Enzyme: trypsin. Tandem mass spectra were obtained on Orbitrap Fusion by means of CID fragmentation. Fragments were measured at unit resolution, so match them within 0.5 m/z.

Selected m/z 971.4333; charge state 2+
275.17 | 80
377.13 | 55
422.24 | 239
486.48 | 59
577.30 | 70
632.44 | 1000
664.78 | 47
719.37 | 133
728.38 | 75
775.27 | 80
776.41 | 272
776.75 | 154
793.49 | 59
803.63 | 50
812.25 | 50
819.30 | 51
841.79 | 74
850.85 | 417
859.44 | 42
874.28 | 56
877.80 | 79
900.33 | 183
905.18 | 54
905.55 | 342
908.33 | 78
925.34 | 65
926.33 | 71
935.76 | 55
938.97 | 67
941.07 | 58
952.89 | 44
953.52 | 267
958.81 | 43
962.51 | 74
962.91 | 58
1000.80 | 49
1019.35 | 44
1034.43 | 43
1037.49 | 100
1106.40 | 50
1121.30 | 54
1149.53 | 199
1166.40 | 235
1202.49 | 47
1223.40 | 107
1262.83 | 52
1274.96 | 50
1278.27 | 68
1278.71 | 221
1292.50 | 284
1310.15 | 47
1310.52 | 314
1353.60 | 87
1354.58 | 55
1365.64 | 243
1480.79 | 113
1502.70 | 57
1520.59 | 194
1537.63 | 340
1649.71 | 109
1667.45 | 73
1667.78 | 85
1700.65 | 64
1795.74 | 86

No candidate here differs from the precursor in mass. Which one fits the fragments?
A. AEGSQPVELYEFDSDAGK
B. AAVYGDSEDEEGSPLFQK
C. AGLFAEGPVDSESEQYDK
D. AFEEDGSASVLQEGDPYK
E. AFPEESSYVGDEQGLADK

Choose B, AAVYGDSEDEEGSPLFQK.

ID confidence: high
Matched peaks:
275.17: y2
377.13: a4
422.24: y3
577.30: b6
632.44: y5
719.37: y6
775.27: b8-H2O
776.41: y7
793.49: b8
850.85: y15++
900.33: y16++
905.55: y8
908.33: b9
962.51: precursor-H2O++
1019.35: b10-H2O
1034.43: y9
1037.49: b10
1149.53: y10
1166.40: b11
1223.40: b12
1278.71: y11
1292.50: b13-H2O
1310.52: b13
1365.64: y12
1480.79: y13
1502.70: b15-H2O
1520.59: b15
1537.63: y14
1649.71: b16-H2O
1667.78: b16
1700.65: y15
1795.74: b17